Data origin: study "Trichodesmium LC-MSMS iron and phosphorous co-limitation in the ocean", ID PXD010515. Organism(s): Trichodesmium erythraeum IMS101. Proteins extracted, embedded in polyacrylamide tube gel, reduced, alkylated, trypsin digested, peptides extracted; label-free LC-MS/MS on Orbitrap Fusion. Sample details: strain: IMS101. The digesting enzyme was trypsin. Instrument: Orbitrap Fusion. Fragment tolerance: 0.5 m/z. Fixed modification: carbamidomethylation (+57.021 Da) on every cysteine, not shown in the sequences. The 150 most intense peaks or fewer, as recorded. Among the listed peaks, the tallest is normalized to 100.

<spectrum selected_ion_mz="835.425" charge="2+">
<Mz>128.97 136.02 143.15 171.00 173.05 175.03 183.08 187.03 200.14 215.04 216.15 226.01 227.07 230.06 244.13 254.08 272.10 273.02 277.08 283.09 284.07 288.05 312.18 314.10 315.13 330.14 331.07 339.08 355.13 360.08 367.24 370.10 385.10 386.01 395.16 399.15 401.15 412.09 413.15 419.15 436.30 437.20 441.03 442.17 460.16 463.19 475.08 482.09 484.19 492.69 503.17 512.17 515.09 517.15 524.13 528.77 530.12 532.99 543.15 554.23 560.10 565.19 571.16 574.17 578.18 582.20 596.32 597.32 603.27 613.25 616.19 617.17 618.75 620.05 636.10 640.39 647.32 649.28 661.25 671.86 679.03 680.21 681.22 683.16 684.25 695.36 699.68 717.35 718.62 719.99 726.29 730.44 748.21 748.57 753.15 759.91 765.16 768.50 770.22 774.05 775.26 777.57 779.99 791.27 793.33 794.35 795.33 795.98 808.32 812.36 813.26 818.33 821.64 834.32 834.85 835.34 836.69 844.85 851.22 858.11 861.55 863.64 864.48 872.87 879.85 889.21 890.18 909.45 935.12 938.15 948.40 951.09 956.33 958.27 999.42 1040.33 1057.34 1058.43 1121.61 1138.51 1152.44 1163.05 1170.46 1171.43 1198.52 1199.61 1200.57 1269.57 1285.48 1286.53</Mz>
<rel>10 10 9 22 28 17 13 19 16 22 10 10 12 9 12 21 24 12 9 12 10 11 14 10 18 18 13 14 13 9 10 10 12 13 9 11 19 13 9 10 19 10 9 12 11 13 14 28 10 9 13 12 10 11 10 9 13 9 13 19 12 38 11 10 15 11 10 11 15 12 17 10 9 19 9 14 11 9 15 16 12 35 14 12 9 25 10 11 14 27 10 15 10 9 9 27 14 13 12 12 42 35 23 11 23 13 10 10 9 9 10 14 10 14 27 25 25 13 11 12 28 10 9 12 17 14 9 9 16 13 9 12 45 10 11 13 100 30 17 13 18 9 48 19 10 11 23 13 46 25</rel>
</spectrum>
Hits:
1) VATLDITYIDENFR - 99%
Modifications: none
Elemental formula: C75H116N18O25
Bond coverage: 10 of 13
Source protein: PAP fibrillin (Tery_3872, Q10XW4)
Taxon: Trichodesmium erythraeum
Matched peaks: 136.02 [Imm-Y], 171.00 [b2], 175.03 [y1], 244.13 [a3], 254.08 [b3-H2O], 272.10 [b3], 385.10 [b4], 565.19 [y4], 613.25 [b6], 680.21 [y5], 681.22 [y5 isotope], 775.26 [y6-H2O], 793.33 [y6], 794.35 [y6 isotope], 956.33 [y7], 1057.34 [y8], 1058.43 [y8 isotope], 1170.46 [y9], 1171.43 [y9 isotope], 1285.48 [y10], 1286.53 [y10 isotope]